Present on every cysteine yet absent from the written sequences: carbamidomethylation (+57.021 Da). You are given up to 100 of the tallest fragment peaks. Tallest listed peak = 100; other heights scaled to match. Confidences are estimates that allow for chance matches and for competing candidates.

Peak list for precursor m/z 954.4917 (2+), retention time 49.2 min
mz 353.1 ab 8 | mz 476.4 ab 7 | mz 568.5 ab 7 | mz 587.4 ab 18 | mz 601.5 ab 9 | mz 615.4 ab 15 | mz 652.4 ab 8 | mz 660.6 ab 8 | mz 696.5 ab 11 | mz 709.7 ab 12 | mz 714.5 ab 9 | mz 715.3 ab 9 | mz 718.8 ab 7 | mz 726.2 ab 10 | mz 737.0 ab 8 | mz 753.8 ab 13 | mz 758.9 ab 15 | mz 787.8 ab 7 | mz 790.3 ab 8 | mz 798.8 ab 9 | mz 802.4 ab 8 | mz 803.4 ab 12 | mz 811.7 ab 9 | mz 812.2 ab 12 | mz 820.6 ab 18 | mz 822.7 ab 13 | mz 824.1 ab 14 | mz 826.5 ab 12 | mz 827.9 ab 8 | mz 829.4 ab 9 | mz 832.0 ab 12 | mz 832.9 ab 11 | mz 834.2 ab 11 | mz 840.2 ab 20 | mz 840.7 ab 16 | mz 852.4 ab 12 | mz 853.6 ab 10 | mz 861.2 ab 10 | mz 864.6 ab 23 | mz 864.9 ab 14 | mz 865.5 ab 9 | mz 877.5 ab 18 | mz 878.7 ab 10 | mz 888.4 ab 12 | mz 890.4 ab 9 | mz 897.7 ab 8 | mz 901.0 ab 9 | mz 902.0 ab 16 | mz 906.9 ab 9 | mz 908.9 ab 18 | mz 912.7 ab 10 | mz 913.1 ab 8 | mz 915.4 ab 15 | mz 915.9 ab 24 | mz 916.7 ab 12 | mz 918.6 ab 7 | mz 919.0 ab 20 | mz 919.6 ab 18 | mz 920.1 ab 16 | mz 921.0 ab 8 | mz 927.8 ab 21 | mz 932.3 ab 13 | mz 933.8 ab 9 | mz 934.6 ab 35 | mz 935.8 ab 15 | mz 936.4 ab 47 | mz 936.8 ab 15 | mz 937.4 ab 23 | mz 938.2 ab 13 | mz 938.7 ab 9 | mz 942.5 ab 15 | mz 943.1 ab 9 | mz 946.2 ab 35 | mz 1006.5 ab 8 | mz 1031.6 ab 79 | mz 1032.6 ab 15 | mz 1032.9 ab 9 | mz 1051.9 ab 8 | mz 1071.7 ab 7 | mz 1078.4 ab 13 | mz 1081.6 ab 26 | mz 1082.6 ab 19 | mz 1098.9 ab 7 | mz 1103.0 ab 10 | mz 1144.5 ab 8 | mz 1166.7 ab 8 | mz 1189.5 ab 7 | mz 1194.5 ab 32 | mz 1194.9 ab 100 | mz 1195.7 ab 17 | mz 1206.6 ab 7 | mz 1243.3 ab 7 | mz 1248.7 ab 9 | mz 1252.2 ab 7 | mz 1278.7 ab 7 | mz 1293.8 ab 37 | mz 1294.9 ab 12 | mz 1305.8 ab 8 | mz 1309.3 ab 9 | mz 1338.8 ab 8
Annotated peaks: y5 (652.4); y7 +PA (820.6); y8 +N (934.6); y9 +P (1031.6); y10 +Y (1194.9); y11 +V (1293.8); b5 (615.4); b6 +V (714.5); b7 +Y (877.5); b6-18 (696.5); b9-17 (1071.7); a5 (587.4); y8 13C (935.8); y9 13C (1032.6); y11 13C (1294.9)
Possible sequences:
1. LMEQLVYPNPAAYRDK [near certain]
Monoisotopic mass: 1906.9611 Da
Precursor mass error: +4.0 ppm
Matched intensity: 27%
Cleavages seen: 6 of 15
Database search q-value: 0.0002
Stretches of unproven order: L1-L5, P10-A11, A12-K16

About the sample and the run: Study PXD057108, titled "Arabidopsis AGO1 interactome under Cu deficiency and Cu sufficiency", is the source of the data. Source organism: Arabidopsis thaliana. The peptides result from digestion with trypsin. The mass spectrometer used was Orbitrap Fusion, with CID as the fragmentation method. The fragment scans are low resolution (about ±0.5 m/z).